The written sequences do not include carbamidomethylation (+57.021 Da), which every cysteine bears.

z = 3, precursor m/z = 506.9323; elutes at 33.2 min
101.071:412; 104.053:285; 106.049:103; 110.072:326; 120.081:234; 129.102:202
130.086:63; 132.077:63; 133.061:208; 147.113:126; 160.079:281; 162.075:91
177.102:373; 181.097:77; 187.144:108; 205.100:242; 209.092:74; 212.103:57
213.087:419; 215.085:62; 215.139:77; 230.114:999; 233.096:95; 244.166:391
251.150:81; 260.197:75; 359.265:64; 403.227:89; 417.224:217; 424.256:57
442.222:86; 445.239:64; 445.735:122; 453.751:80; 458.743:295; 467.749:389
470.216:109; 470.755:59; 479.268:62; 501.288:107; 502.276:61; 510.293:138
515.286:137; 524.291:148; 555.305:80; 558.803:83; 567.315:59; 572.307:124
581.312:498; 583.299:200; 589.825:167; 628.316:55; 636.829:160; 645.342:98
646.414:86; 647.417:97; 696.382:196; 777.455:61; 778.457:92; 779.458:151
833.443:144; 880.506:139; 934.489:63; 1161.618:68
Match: GFQHLLHTLNQPN
Estimated probability: 0.99
Mods: none
Formula: C68H103N21O19
Theoretical neutral mass: 1517.7739 Da
Mass error: +0.8 ppm
Cleavages seen: 10 of 12
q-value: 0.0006
From protein: Alpha-1-antiproteinase (SERPINA1, P34955)
Species: Bos taurus
Neutral mass: 1517.775 Da
Termini: one end was not made by the enzyme
Peak assignments: 101.071 imm(Q) | 110.072 imm(H) | 120.081 imm(F) | 133.061 y1 | 177.102 a2 | 187.144 TL-28 internal | 205.100 b2 | 212.103 y2-18 | 213.087 y2-17 | 215.139 TL internal | 230.114 y2 | 251.150 HL internal | 417.224 b7^2 | 442.222 a4 | 458.743 b8-18^2 | 467.749 b8^2 | 470.216 b4 | 515.286 b9-18^2 | 524.291 b9^2 | 555.305 a5 | 572.307 b10-18^2 | 581.312 b10^2 | 583.299 b5 | 636.829 b11-17^2 | 645.342 b11^2 | 696.382 b6 | 833.443 b7 | 934.489 b8 | 1161.618 b10

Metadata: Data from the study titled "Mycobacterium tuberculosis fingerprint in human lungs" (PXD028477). Species listed for the study: Homo sapiens and Mycobacterium tuberculosis H37Rv. EBC lyophilised; 35 µg protein in 5% SDS, TCEP/chloroacetamide, S-Trap trypsin digestion; nanoLC C18 50 cm, 60 min gradient, Q Exactive HF-X DDA top12 HCD; Mascot search against human and M. tuberculosis H37Rv. Sample details: material: exhaled breath condensate; extract: total protein, trypsin digest. The peptides come from proteins digested with trypsin. Analysis was carried out on Q Exactive HF-X.